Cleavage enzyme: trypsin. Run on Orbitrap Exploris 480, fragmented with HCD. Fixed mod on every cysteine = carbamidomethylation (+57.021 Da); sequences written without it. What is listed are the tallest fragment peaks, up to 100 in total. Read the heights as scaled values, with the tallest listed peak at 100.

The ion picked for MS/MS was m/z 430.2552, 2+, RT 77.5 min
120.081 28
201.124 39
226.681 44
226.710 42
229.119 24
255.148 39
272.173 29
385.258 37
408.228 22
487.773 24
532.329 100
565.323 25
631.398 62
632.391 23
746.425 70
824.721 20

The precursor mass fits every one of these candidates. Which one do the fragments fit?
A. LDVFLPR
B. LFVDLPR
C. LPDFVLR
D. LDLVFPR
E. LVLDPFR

A fits best. Looking at matched b and y ions, we get 6 for A, 3 for B, 1 for C, 4 for D and 1 for E.

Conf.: 99%
Fragment matches: 532.329 -> y4+; 746.425 -> y6+; 631.398 -> y5+; 255.148 -> y2-NH3+; 201.124 -> a2+; 385.258 -> y3+; 272.173 -> y2+; 120.081 -> immonium F; 229.119 -> b2+